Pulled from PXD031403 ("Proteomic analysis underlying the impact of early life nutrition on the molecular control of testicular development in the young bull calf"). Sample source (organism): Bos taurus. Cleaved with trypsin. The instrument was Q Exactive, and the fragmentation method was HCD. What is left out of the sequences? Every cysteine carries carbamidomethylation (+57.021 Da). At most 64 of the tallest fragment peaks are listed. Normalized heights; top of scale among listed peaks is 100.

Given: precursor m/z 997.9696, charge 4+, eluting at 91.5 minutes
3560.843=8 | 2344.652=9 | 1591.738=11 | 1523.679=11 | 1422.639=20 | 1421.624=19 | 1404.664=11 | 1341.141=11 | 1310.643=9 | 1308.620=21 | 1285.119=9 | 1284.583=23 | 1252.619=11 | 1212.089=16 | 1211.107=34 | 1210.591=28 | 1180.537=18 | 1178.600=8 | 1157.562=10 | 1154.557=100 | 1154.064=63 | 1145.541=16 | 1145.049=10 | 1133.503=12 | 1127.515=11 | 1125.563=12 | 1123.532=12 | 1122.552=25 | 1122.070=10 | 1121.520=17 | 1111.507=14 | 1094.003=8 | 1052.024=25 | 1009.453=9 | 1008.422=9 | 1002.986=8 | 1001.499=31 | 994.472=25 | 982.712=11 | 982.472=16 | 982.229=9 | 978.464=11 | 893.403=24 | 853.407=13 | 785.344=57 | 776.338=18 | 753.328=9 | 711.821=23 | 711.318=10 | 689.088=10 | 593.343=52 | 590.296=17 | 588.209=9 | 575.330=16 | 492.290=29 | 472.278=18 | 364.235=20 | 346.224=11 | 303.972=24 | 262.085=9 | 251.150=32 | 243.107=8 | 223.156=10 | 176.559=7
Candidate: HLIQTPSGCGEQNM(+15.99)IGM(+15.99)TPTVIAVHYLDSTDQWEK (prob. 99%)
Theoretical neutral mass: 3987.8441 Da; Error: +1.3 ppm; Matched intensity: 69%; Backbone bonds with an ion: 20 of 34; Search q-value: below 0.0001; Neutral mass: 3987.849 Da
Fragment annotation: {"590.296": "y(4)", "893.403": "y(7)", "1008.422": "y(8)", "1121.520": "y(9)", "1284.583": "y(10)", "1421.624": "y(11)", "711.318": "y(11)^2", "1591.738": "y(13)", "1001.499": "y(17)^2", "1052.024": "y(18)^2", "1125.563": "y(19)^2", "1154.064": "y(20)^2", "1210.591": "y(21)^2", "1341.141": "y(23)^2", "251.150": "b(2)", "364.235": "b(3)", "492.290": "b(4)", "593.343": "b(5)", "994.472": "b(9)", "1180.537": "b(11)", "1308.620": "b(12)", "1422.639": "b(13)", "711.821": "b(13)^2", "785.344": "b(14)^2", "1145.049": "y(20)-H2O^2", "1145.541": "y(20)-NH3^2", "1178.600": "y(21)-CH4SO^2", "346.224": "b(3)-H2O", "575.330": "b(5)-H2O", "776.338": "b(14)-H2O^2", "223.156": "a(2)", "243.107": "int. QN", "262.085": "int. NM(+15.99)", "588.209": "int. PSGCGE", "1154.557": "y(20)^2 13C"}